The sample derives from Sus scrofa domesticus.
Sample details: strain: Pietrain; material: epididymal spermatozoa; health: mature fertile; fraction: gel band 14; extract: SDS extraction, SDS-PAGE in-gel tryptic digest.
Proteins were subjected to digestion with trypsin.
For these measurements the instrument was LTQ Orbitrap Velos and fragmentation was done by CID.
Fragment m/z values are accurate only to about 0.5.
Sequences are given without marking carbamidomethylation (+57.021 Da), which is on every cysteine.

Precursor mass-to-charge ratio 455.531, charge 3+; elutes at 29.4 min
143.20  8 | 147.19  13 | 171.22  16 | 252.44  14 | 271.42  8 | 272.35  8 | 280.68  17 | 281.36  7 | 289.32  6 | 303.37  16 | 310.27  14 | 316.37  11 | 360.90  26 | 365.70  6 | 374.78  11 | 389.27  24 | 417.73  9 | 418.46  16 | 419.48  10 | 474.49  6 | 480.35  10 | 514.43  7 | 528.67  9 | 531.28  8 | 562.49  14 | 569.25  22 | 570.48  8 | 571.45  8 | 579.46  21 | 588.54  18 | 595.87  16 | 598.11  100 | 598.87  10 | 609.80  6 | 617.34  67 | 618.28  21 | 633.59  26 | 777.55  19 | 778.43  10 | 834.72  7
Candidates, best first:
  CKELGCCFYK (0.99)
Modifications: only the fixed ones
Molecular formula: C58H89N15O17S3
Calculated mass: 1363.5723 Da
Intensity explained: 40%
Backbone bonds with an ion: 7 of 9
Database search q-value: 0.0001
Assignments:
143.20  8 <?> | 147.19  13 <y1> | 171.22  16 <?> | 252.44  14 <?> | 271.42  8 <?> | 272.35  8 <?> | 280.68  17 <?> | 281.36  7 <?> | 289.32  6 <b2> | 303.37  16 <?> | 310.27  14 <y2> | 316.37  11 <?> | 360.90  26 <?> | 365.70  6 <b6-H2O++> | 374.78  11 <b6++> | 389.27  24 <y5++> | 417.73  9 <y6++> | 418.46  16 <?> | 419.48  10 <?> | 474.49  6 <y7++> | 480.35  10 <?> | 514.43  7 <b4-NH3> | 528.67  9 <b8++> | 531.28  8 <b4> | 562.49  14 <?> | 569.25  22 <?> | 570.48  8 <?> | 571.45  8 <?> | 579.46  21 <?> | 588.54  18 <b5> | 595.87  16 <?> | 598.11  100 <?> | 598.87  10 <?> | 609.80  6 <b9++> | 617.34  67 <y4> | 618.28  21 <y4 M+1> | 633.59  26 <?> | 777.55  19 <y5> | 778.43  10 <y5 M+1> | 834.72  7 <y6>